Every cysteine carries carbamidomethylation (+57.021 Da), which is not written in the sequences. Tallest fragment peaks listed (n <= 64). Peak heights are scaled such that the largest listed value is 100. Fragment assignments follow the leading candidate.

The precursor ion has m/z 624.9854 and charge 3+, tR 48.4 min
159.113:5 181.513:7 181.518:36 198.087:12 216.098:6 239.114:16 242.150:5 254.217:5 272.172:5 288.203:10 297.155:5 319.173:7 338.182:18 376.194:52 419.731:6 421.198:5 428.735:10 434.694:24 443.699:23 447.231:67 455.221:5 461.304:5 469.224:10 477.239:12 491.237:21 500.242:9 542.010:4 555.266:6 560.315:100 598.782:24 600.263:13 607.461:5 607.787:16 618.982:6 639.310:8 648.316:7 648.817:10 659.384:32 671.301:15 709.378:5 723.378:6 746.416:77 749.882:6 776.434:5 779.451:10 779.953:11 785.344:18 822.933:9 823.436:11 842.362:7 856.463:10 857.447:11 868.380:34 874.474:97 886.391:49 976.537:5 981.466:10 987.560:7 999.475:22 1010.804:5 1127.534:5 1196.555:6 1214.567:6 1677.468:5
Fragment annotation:
m/z 198.087: int NT-H2O
m/z 216.098: int NT
m/z 239.114: b2
m/z 242.150: int LQ
m/z 319.173: y3
m/z 338.182: b3
m/z 376.194: y4
m/z 428.735: y9-H2O 2+
m/z 434.694: b8-H2O 2+
m/z 443.699: b8 2+
m/z 447.231: y5
m/z 469.224: b4
m/z 491.237: b9-H2O 2+
m/z 500.242: b9 2+
m/z 555.266: b10-H2O 2+
m/z 560.315: y6
m/z 598.782: b11-H2O 2+
m/z 600.263: b5
m/z 607.787: b11 2+
m/z 618.982: parent-H2O 3+
m/z 648.316: b12-H2O 2+
m/z 648.817: b12-H2O 2+ isotope
m/z 659.384: y7
m/z 671.301: b6
m/z 746.416: y8
m/z 785.344: b7
m/z 856.463: y9-H2O
m/z 857.447: y9-NH3
m/z 868.380: b8-H2O
m/z 874.474: y9
m/z 886.391: b8
m/z 981.466: b9-H2O
m/z 987.560: y10
m/z 999.475: b9
m/z 1127.534: b10
m/z 1196.555: b11-H2O
m/z 1214.567: b11
Hits:
1) THVMMANTLQSVLAGGSR [0.99]
Elemental formula: C77H133N25O25S2 | Neutral mass: 1871.934 Da

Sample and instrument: This one is from Chlamydomonas reinhardtii. Recorded for this sample: strain: CC-4422 (dhc1b-3, mt+); genotype: dhc1b-3 temperature-sensitive dynein-2 heavy chain mutant; material: cilia; treatment: 34 °C for 10 hours, in situ DSSO cross-linking; medium: Tris-acetate-phosphate (TAP); extract: DSSO cross-linked peptides, size exclusion chromatography fraction; fraction: SEC C4. The peptides come from proteins digested with trypsin. Spectrometer: Orbitrap Eclipse.